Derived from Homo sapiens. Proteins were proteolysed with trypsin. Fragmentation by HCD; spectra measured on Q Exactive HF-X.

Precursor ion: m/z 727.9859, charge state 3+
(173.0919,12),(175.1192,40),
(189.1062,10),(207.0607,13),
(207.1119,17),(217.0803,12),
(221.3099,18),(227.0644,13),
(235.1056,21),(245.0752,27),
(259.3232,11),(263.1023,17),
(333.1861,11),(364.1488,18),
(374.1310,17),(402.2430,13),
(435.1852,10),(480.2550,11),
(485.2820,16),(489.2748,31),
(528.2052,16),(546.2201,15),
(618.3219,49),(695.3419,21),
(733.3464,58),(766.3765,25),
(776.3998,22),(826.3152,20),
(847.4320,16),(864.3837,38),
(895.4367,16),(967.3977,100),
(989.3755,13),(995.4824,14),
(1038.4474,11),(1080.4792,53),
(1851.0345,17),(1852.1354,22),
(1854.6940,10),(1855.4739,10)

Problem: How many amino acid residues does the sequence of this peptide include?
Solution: Number of residues: 18.

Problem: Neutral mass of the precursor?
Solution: Evaluating 3 × (m/z − 1.00728) gives 2180.936 Da.

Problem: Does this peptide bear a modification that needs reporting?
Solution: No, nothing to report.

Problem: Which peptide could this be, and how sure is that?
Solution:
1. EDFATFDYILCMDESNLR - 0.99

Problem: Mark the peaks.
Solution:
175.1192  y1
402.2430  y3
489.2748  y4
618.3219  y5
733.3464  y6
864.3837  y7
967.3977  y8
1080.4792  y9
245.0752  b2
826.3152  b7
989.3755  b8
227.0644  b2-H2O
374.1310  b3-H2O
546.2201  b5-H2O
217.0803  a2
364.1488  a3
173.0919  int(AT)
263.1023  int(DF)
435.1852  int(DFAT)
Probably mixed in: YAEDIFGELFTQANTFASR (3+), giving b2 235.1056, y3 333.1861, y4 480.2550, y6 695.3419, y7 766.3765, y9 995.4824